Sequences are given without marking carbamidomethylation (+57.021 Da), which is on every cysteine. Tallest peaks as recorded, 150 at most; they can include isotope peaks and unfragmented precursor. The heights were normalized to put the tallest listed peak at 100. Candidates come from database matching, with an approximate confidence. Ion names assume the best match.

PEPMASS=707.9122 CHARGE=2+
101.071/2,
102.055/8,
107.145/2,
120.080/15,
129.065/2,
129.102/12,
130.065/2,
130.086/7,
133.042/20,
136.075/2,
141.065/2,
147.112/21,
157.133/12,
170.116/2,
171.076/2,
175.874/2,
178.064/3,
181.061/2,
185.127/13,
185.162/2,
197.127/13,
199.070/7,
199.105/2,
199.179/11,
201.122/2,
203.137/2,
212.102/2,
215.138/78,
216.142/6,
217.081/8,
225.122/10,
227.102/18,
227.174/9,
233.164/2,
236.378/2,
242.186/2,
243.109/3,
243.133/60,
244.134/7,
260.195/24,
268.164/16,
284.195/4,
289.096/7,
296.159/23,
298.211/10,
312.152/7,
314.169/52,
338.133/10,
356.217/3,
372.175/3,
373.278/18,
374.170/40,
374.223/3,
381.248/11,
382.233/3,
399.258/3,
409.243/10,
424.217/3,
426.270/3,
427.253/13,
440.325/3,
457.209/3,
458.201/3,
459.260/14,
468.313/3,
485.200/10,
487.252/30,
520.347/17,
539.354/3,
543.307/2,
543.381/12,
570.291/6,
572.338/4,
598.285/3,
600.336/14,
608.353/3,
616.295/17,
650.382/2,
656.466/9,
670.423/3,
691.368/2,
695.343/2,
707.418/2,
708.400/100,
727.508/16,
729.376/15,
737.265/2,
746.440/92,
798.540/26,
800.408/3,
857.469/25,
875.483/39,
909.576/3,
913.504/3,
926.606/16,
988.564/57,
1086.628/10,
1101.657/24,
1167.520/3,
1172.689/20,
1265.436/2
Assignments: a1 = 102.055; imm. F = 120.080; y1-H2O = 129.102; y1-NH3 = 130.086; y1 = 147.112; int(LA-CO) = 157.133; int(LA) = 185.127; int(EP-CO) = 199.105; int(LL-CO) = 199.179; a2 = 215.138; a2 13C = 216.142; b2-H2O = 225.122; int(EP) = 227.102; int(LL) = 227.174; y2-H2O = 242.186; b2 = 243.133; b2 13C = 244.134; y2 = 260.195; b3-H2O = 296.159; int(LAL) = 298.211; b3 = 314.169; int(LLE) = 356.217; y3 = 373.278; int(PEF) = 374.170; a4 = 399.258; b4-H2O = 409.243; b4 = 427.253; int(PEFI) = 487.252; y4 = 520.347; int(PEFIL) = 600.336; y6 = 746.440; y7-H2O = 857.469; y7 = 875.483; y8 = 988.564; y9 = 1101.657; y10 = 1172.689
First choice: ELALLEPEFILK (prob. 0.99)
Elemental formula: C68H111N13O19
Calculated monoisotopic mass: 1413.8119 Da
Intensity explained: 64%
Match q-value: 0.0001
Protein match: Telomerase protein component 1 (TEP1, Q99973)
Residues: 279-290

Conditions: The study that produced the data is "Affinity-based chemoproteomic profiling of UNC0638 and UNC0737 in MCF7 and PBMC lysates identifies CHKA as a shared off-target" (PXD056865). This one is from Homo sapiens. Sample details: strain: peripheral blood mononuclear cells; material: whole cell lysate; extract: affinity pull-down on immobilised UNC0965 (biotinylated UNC0638). Digestion protease: trypsin. Analysis was carried out on Q Exactive. Peaks come from MaxQuant's processed lists, in which most multiply charged fragments are given as 1+.